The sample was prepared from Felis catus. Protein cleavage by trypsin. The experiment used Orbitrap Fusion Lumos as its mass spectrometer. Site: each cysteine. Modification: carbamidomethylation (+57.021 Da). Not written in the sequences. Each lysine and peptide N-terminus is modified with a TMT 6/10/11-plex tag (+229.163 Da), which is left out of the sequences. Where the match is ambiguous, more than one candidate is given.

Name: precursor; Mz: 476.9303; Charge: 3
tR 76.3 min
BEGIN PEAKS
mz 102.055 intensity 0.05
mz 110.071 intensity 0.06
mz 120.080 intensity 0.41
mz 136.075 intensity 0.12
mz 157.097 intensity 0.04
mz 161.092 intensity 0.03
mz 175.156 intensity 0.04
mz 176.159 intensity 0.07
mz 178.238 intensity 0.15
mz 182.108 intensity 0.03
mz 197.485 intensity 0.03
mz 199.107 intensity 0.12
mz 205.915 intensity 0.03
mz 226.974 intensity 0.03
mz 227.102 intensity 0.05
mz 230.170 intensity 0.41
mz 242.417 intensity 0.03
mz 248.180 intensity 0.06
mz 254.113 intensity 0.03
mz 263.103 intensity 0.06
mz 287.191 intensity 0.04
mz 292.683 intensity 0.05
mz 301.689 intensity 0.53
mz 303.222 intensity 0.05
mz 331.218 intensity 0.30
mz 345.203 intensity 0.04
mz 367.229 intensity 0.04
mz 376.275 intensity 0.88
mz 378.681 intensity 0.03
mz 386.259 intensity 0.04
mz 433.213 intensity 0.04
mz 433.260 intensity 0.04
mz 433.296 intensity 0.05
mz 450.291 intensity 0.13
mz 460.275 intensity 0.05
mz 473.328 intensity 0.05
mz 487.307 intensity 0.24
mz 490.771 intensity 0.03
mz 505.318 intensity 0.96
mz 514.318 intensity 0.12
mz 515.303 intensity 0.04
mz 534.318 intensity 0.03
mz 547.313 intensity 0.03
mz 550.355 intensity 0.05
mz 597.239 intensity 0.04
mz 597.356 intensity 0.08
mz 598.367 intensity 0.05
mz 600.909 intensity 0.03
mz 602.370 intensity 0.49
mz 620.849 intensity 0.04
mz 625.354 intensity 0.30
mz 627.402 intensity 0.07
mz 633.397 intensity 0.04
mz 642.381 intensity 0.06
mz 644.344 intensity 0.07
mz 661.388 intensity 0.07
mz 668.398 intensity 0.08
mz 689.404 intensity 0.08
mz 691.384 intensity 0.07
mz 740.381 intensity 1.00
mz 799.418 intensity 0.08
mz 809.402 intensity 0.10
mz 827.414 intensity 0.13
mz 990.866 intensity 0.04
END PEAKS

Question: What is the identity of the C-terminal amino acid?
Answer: K, that is, lysine.

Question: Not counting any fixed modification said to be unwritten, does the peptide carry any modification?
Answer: No, none to report.

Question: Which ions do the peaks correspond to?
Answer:
376.28 y1 +K
505.32 y2 +E
602.37 y3 +P
301.69 y3^2+
689.40 y4 +S
345.20 y4^2+
331.22 b1 +T
625.35 b3 +FF
740.38 b4 +D
827.41 b5 +S
487.31 y2-18
292.68 y3-18^2+
460.28 b2-18
809.40 b5-18
303.22 a1
450.29 a2
597.36 a3
799.42 a5
199.11 internal PE-28
227.10 internal PE
263.10 internal FD
102.06 immonium E
120.08 immonium F
230.17 cleaved tag

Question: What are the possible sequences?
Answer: TFFDSPEK [high, 99%]

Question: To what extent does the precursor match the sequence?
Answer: Taking 476.9307 as the calculated m/z, the error equals -0.8 ppm.

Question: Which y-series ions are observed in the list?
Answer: y1, y2, y3 and y4.